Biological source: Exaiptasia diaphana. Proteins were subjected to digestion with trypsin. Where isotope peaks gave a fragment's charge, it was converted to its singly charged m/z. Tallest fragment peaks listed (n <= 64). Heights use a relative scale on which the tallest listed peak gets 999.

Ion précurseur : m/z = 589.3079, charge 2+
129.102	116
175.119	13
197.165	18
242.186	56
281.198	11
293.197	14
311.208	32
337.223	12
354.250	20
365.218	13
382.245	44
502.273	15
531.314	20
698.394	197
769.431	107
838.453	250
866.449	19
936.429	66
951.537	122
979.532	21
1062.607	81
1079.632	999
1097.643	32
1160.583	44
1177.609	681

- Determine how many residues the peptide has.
  Residues: 10.

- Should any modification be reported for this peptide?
  Reportable modification: yes; phosphorylation on S3.

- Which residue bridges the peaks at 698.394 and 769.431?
  That is a gap of 71.037, so it matches alanine (A) (residue mass 71.037).

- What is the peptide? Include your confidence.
  KIS(+79.97)APVQQAR - secure, 99%

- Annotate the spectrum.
  y1 175.119, b2 242.186, b3-H3PO4 311.208, b4-H3PO4 382.245, y4 502.273, y6 698.394, y7 769.431, y8-H3PO4 838.453, y8 936.429, y9-H3PO4 951.537, parent 1177.609

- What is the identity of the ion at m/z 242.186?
  The ion b2 gives the peak at m/z 242.186; it corresponds to the first 2 residues (KI), charge 1+.